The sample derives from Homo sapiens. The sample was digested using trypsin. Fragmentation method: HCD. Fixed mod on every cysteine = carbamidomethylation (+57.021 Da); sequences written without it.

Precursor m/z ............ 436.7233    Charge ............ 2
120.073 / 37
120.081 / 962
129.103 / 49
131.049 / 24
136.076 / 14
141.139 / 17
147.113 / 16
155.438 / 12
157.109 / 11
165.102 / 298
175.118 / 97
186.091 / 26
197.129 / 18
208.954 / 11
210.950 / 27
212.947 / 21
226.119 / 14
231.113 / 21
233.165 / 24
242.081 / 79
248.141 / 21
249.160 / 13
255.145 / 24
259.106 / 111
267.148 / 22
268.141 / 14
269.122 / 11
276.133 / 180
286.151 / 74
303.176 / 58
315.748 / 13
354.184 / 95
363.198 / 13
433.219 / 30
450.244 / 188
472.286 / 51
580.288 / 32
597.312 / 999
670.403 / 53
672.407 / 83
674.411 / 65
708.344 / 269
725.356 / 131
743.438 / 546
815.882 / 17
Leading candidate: FQFFQR
Confidence: fairly confident
Mods: none | Formula: C43H57N11O9 | Share of listed intensity explained: 62% | Taxon: Homo sapiens | Order taken from the database: F1-Q2
Annotated peaks:
ion	m/z
imm. F	120.081
y1-18	157.109
y1	175.118
a2	248.141
b2-17	259.106
b2	276.133
y2-17	286.151
y2	303.176
y3-17	433.219
y3	450.244
y4-17	580.288
y4	597.312
y5-17	708.344